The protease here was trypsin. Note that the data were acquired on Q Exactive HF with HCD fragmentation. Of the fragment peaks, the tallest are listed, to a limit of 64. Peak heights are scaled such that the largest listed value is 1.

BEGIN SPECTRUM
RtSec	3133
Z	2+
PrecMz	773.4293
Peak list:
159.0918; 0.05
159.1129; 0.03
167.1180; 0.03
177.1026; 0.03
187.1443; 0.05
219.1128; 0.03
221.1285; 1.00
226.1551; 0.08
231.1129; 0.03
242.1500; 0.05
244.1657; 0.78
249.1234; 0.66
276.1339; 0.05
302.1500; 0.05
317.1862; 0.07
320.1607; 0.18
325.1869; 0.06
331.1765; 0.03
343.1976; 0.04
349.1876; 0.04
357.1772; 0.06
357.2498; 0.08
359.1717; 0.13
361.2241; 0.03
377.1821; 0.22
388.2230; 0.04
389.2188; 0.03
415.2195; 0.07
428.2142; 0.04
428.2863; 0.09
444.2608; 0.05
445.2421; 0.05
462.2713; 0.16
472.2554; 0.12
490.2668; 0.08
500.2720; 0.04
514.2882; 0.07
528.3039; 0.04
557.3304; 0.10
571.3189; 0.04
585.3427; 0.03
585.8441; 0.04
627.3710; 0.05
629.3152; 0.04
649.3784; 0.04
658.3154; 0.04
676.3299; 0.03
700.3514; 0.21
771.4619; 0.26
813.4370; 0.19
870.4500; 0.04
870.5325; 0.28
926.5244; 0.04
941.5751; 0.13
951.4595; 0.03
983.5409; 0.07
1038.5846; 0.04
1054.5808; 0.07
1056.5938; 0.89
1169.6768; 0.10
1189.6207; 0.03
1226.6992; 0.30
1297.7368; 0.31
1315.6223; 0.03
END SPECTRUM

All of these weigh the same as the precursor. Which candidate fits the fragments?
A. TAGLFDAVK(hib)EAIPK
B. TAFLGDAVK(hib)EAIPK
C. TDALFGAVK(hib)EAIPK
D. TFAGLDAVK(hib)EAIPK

D - TFAGLDAVK(hib)EAIPK. Per candidate, the matched b and y ions number 12 for A, 13 for B, 9 for C and 19 for D.

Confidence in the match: 90%
Labelled peaks: {"244.1657": "y2", "357.2498": "y3", "428.2863": "y4", "557.3304": "y5", "771.4619": "y6", "870.5325": "y7", "941.5751": "y8", "1056.5938": "y9", "1169.6768": "y10", "585.3427": "y10²⁺", "1226.6992": "y11", "1297.7368": "y12", "649.3784": "y12²⁺", "249.1234": "b2", "320.1607": "b3", "377.1821": "b4", "490.2668": "b5", "676.3299": "b7", "1189.6207": "b11", "226.1551": "y2-H2O", "1038.5846": "y9-H2O", "231.1129": "b2-H2O", "302.1500": "b3-H2O", "359.1717": "b4-H2O", "472.2554": "b5-H2O", "658.3154": "b7-H2O", "221.1285": "a2", "349.1876": "a4", "462.2713": "a5", "219.1128": "int. FA", "242.1500": "int. AGL", "276.1339": "int. FAG", "357.1772": "int. AGLD", "389.2188": "int. FAGL", "415.2195": "int. K(hib)EA", "500.2720": "int. DAVK(hib)", "514.2882": "int. AVK(hib)E", "528.3039": "int. K(hib)EAI", "585.8441": "y10²⁺ isotope"}